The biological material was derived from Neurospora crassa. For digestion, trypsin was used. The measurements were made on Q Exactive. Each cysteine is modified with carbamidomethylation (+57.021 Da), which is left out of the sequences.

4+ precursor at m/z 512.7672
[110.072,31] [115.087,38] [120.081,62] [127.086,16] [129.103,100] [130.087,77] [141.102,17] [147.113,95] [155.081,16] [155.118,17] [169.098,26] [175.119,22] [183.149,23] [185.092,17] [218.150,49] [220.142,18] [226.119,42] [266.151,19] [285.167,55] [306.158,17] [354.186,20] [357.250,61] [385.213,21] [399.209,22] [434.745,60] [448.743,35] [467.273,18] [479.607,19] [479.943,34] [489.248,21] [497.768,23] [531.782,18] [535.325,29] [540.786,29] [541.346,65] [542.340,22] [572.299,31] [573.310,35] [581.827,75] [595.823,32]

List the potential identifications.
RQS(ph)LNEQRPVPQGFIAK
Confidence in the match: very strong
Alternative assignments: none

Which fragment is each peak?
129.103 -> y1-H2O, 147.113 -> y1, 130.087 -> y1-NH3, 120.081 -> imm(F), 285.167 -> b2, 218.150 -> y2, 595.823 -> b10-H3PO4^2, 535.325 -> y5, 497.768 -> b8-H3PO4^2, 354.186 -> b3-H3PO4, 467.273 -> b4-H3PO4

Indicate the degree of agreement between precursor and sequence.
Compared with the calculated m/z (512.7664), the error amounts to +1.6 ppm.

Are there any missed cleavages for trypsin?
1: after R1.

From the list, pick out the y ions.
y1, y2 and y5.

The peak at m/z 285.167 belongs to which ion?
The peak at m/z 285.167 belongs to b2, i.e. the first 2 residues (RQ), charge 1+.